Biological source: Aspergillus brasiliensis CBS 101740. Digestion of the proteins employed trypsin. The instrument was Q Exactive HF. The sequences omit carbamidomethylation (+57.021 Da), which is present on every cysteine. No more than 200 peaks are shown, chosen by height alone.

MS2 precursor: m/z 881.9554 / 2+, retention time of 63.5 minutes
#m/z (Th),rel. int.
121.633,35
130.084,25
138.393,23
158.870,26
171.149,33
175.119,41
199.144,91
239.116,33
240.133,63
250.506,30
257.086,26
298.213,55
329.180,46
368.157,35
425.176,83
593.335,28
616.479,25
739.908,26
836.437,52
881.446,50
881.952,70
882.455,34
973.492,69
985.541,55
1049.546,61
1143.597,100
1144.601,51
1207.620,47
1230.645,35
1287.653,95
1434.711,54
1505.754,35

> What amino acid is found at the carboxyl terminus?
Arginine [R].

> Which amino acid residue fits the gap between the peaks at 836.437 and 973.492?
The difference is 137.055, which corresponds to histidine (H), residue mass 137.059.

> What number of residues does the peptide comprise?
The peptide is 17 residues long.

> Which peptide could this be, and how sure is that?
GTVAFGSGLHGWAFTVR
Reliability: confident, 99%
Lower-ranked matches: none

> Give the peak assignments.
y(10): 1143.597
y(12): 1287.653
p++: 881.952
y(8): 973.492
b(3)-H2O: 240.133
y(13): 1434.711
y(7): 836.437
y(10) isotope: 1144.601
b(4): 329.180
y(1): 175.119
y(11): 1230.645
y(14): 1505.754
p++ isotope: 882.455
y(5): 593.335

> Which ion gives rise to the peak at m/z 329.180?
m/z 329.180 represents b(4), namely the first 4 residues (GTVA), charge 1+.